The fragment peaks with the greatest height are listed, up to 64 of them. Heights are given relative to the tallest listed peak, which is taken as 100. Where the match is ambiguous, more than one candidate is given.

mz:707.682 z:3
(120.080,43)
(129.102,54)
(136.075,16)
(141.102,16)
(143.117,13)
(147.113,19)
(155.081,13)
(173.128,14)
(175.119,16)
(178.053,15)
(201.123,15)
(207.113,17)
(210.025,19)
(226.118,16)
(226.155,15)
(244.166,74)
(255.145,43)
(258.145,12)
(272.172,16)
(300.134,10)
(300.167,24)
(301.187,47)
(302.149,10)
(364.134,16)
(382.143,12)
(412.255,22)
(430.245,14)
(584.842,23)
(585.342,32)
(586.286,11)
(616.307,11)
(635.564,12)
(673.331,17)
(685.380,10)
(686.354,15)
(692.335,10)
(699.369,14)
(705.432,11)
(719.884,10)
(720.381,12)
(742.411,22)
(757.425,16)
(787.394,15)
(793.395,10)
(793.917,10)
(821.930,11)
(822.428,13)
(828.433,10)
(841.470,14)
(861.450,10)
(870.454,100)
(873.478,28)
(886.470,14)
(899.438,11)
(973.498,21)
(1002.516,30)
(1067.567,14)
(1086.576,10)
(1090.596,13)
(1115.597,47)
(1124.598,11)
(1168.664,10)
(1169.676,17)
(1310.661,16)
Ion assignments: 120.08 imm. F | 129.10 y1-H2O | 147.11 y1 | 207.11 a2 | 226.16 y2-H2O | 244.17 y2 | 302.15 internal-PGF | 364.13 b3-H2O | 382.14 b3 | 430.25 internal-PGFK | 616.31 internal-PGFKGE | 686.35 parent-CH4SO^3 | 719.88 y13^2 | 720.38 y13^2 M+1 | 742.41 y6 | 821.93 y15^2 | 822.43 y15^2 M+1 | 841.47 y7 | 861.45 y16-H2O^2 | 870.45 y16^2 | 1067.57 y9 | 1124.60 y10 | 1310.66 y12
What it could be: {"FSM[+15.9949]PGFKGEGPEVD[+57.0215]VNLPK": "moderate"}
Measured neutral mass: 2120.024 Da

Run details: The sample was taken from Mus musculus. Recorded for this sample: material: keratinocytes; genotype: Cre-inducible TurboID-MAP3K1 transgenic. Cleavage enzyme: trypsin. Instrument and fragmentation method: Orbitrap Eclipse, HCD.